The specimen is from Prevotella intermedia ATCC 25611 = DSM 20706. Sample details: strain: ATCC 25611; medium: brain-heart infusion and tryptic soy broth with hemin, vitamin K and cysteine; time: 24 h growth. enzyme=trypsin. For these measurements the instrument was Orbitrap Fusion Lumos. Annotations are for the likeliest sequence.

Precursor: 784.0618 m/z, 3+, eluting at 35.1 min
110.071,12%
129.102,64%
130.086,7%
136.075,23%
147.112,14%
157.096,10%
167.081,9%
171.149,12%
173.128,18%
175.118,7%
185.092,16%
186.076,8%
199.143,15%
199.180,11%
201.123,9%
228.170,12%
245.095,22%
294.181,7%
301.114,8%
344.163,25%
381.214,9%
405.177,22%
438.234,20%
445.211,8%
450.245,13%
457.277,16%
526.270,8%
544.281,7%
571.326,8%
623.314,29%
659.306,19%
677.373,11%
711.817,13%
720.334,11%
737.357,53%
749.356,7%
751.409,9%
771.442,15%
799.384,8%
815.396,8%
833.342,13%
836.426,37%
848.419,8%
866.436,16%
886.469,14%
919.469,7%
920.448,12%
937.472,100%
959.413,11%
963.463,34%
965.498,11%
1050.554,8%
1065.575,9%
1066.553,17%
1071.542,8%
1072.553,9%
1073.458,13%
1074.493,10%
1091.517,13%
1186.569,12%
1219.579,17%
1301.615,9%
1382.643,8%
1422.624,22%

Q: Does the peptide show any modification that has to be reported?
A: Yes. Reportable: oxidation on M4.

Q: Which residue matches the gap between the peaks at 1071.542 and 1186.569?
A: That is a gap of 115.027, so it matches aspartate (D) (residue mass 115.027).

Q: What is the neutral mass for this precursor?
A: In daltons, 2349.164, from (m/z − 1.00728) × 3.

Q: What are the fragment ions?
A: y1 +K 147.112, y2 +F 294.181, y3 +S 381.214, y4 +G 438.234, y6 +GQ 623.314, y7 +N 737.357, y8 +V 836.426, y9 +T 937.472, y10 +I 1050.554, b2 +KV 228.170, b5 +PM(+15.99)V 571.326, b7 +TV 771.442, b8 +D 886.469, b10 +GQ 1071.542, b11 +D 1186.569, y1-H2O 129.102, y1-NH3 130.086, y7-NH3 720.334, y9-H2O 919.469, y9-NH3 920.448, int DGQ 301.114, int VPM(+15.99) 344.163, int PM(+15.99)VT 445.211, int PM(+15.99)VTV 544.281, int PM(+15.99)VTVD 659.306, b10 iso1 1072.553

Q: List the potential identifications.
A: KVPM(+15.99)VTVDGQDNITVNGQGSFK (confident, 99%)